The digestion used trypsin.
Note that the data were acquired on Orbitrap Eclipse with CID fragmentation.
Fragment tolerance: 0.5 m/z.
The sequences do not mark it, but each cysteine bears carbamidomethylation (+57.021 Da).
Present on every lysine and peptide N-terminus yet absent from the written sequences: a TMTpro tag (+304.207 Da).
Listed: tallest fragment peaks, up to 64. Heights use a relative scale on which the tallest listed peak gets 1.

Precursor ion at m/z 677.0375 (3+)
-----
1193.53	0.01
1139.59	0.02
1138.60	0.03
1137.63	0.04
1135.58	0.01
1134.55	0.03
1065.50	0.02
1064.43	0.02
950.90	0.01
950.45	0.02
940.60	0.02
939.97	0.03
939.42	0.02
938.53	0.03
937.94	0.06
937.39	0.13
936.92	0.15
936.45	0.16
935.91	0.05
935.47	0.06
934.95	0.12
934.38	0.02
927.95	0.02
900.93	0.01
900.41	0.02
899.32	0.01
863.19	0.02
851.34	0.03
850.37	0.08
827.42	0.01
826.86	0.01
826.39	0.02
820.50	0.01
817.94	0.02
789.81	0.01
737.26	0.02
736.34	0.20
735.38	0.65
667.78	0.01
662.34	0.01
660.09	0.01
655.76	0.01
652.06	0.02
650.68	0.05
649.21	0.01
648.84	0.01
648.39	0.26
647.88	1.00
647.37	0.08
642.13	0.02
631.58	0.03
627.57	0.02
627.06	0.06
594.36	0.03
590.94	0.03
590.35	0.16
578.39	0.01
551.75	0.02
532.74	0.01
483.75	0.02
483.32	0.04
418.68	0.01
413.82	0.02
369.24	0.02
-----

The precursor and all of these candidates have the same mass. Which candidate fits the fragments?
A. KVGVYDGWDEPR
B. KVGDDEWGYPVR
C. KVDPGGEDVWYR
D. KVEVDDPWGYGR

Result: D, KVEVDDPWGYGR. How many b and y ions does each candidate match? 6 for A, 7 for B, 5 for C and 15 for D.

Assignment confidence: 99%
Peak labels:
m/z 647.88: b6^2
m/z 735.38: y6
m/z 736.34: y6 isotope
m/z 590.35: b5^2
m/z 850.37: y7
m/z 851.34: y7 isotope
m/z 817.94: b9^2
m/z 369.24: b1^2
m/z 927.95: b11^2